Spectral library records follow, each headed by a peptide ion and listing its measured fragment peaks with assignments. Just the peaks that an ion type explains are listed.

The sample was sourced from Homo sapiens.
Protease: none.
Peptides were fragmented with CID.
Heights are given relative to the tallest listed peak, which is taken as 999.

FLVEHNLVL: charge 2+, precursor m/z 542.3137
<pre>
231.170   72 y2
233.165   43 a2
261.159   45 b2
327.202   25 int(NLV)
418.225   18 b7-H2O^2
418.718   37 b7-NH3^2
427.231   230 b7^2
467.760   50 b8-H2O^2
468.253   201 b8-NH3^2
476.766   999 b8^2
626.329   42 b5
706.388   11 y6-H2O
724.403   37 y6
740.370   20 b6
805.456   66 y7-H2O
823.467   110 y7
835.448   19 b7-H2O
836.431   28 b7-NH3
853.456   559 b7
935.502   15 b8-NH3
952.524   465 b8
</pre>
Est. probability: 99%

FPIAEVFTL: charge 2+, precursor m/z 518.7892
<pre>
215.138   47 y2-H2O
217.133   83 a2
233.149   306 y2
245.128   100 b2
358.211   60 b3
362.207   201 y3-H2O
380.218   293 y3
461.275   203 y4-H2O
479.286   438 y4
558.292   836 b5
590.319   34 y5-H2O
608.328   34 y5
657.360   501 b6
661.356   167 y6-H2O
774.438   273 y7-H2O
804.428   634 b7
871.492   45 y8-H2O
887.463   149 b8-H2O
905.476   999 b8
</pre>
Est. probability: 99%

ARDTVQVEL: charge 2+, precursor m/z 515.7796
<pre>
201.123   23 int(TV)
217.081   25 int(DT)
229.118   81 int(VE)
243.134   218 y2-H2O
261.144   92 y2
360.212   99 y3
385.711   94 b7^2
441.227   224 b8-H2O^2
444.219   16 b4
450.232   999 b8^2
456.241   24 int(VQVE)
488.271   109 y4
543.288   150 b5
671.346   260 b6
770.415   597 b7
899.458   261 b8
</pre>
Est. probability: 90%
Other candidates: AVRESQVEL (confidence 10%)

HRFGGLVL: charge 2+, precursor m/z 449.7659
<pre>
231.170   43 y2
277.141   10 b2-NH3
294.167   49 b2
334.685   126 b6^2
375.216   15 b7-H2O^2
384.219   999 b7^2
605.367   22 y6
668.364   218 b6
761.469   14 y7
767.433   109 b7
</pre>
Est. probability: 98%